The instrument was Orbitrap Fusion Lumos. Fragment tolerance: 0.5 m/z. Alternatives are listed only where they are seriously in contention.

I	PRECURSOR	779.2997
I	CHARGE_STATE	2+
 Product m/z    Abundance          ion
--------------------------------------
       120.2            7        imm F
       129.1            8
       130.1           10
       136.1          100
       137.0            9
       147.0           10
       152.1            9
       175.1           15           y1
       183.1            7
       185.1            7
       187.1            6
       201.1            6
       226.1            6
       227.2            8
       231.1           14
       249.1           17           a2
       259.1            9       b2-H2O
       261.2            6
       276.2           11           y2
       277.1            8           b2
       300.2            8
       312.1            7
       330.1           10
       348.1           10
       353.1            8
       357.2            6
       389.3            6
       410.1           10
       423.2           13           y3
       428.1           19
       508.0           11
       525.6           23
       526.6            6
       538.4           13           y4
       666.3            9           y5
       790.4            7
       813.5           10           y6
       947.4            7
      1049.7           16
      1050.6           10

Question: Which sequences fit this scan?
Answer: EFES(+79.97)GDFQDFTR
ID confidence: firm, 99%
Lower-ranked matches: none found

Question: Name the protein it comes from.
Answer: Synergin gamma (Synrg, Q5SV85), residues 971 to 982.

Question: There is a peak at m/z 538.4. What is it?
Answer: Ion y4 is the peak at m/z 538.4: the last 4 residues (DFTR), charge 1+.

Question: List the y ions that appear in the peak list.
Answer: y1, y2, y3, y4, y5 and y6.